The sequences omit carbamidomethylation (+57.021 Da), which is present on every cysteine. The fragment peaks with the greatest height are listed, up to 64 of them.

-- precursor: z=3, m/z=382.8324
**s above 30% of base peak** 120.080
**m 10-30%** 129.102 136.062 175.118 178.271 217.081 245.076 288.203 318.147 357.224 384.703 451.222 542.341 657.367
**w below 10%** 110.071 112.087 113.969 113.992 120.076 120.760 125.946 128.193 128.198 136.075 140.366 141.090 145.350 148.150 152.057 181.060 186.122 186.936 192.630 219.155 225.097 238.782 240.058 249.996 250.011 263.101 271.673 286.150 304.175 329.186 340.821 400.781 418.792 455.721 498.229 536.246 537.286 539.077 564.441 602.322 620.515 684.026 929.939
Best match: FDEDGKS[Phospho]IR [0.99]
Modified residues: phosphorylation on S7
Elemental formula: C45H72N13O20P
Monoisotopic mass: 1145.4754 Da
Mass error: -0.0 ppm
Matched intensity: 49%
Observed mass: 1145.475 Da
Stretches of unproven order: F1-D2, E3-S7
Explained peaks:
  112.087 R-NH3 immonium
  120.080 F immonium
  175.118 y1
  186.122 int(GK)
  217.081 int(DE-CO)
  245.076 int(DE)
  263.101 b2
  271.673 y5-H3PO4++
  288.203 y2
  329.186 y6-H3PO4++
  357.224 y3-H3PO4
  451.222 y8-H3PO4++
  542.341 y5-H3PO4
  657.367 y6-H3PO4

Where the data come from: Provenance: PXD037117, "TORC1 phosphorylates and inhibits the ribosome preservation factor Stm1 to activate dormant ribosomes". Species listed for the study: Saccharomyces cerevisiae and Homo sapiens. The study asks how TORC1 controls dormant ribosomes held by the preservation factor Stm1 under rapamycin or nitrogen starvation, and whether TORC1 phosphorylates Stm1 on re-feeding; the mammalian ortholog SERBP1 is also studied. These spectra were measured on Orbitrap Fusion Lumos.